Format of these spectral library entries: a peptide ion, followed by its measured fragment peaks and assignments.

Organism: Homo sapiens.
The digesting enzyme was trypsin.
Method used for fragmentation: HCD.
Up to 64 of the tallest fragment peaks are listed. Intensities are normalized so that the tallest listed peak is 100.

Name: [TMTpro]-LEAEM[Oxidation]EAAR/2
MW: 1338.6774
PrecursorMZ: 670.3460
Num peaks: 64
147.113 2
158.092 5 y1-NH3
175.119 14 y1
195.076 1
201.087 2
213.087 2
227.839 2
229.129 2 y2-NH3
230.170 2
246.155 2 y2
260.196 1
284.124 2
300.166 2 y3-NH3
305.214 3 cleaved tag
317.193 8 y3
390.302 2 a1
418.297 5 b1
428.224 2 y4-H2O
446.235 3 y4
480.254 1
517.297 1
529.271 6 y5-CH4SO
547.339 6 b2
588.824 2
593.271 1 y5
595.327 17
606.262 1
609.343 2
618.377 6 b3
621.321 8
630.327 2
638.345 100 prec-CH4SO++
662.832 3
679.386 2
700.778 2
719.423 3 a4
729.351 5 y7-CH4SO
747.419 8 b4
793.351 1 y7
830.456 3 b5-CH4SO
858.393 4 y8-CH4SO
959.498 3 b6-CH4SO
971.472 2
1028.506 2
1029.509 2
1030.535 2 b7-CH4SO
1034.530 2
1043.511 1
1046.522 2
1097.520 2
1100.529 2
1102.536 2
1113.550 5
1114.547 15
1115.547 19
1118.557 11
1119.561 13
1120.565 18
1177.548 2
1178.545 4
1179.546 4
1181.557 2
1182.555 3
1184.564 5
Assignment confidence: 99%